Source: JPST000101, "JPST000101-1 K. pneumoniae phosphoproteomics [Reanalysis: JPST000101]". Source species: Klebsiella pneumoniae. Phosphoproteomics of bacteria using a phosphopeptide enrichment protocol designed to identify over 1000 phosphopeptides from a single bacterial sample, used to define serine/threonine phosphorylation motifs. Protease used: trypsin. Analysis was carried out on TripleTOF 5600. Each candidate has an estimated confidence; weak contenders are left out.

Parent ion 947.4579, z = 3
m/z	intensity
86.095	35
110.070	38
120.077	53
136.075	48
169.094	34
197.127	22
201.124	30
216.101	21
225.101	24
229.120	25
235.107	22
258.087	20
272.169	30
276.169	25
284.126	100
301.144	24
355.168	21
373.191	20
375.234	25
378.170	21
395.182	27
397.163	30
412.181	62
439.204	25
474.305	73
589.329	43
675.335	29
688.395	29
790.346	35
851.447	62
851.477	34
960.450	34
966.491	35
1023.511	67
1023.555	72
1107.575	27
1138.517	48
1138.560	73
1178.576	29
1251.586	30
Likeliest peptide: FDGFVHSIGFAPADQLDGDYVDVVTR (confidence 0.90)
Modifications: none; Calculated mass: 2839.3453 Da; Mass error: +2.3 ppm; Share of listed intensity explained: 56%; Bonds covered: 12 of 25; Order not fixed by the main ion series: F1-S7, I8-G9, F10-A11, P12-L16, T25-R26
Assigned peaks:
276.169  y2
375.234  y3
474.305  y4
589.329  y5
688.395  y6
851.477  y7
966.491  y8
1023.511  y9
1138.517  y10
790.346  b7
960.450  b9
1178.576  b11
235.107  a2
201.124  internal-SI
229.120  internal-LD
284.126  internal-PAD
412.181  internal-PADQ
86.095  immonium L/I
110.070  immonium H
136.075  immonium Y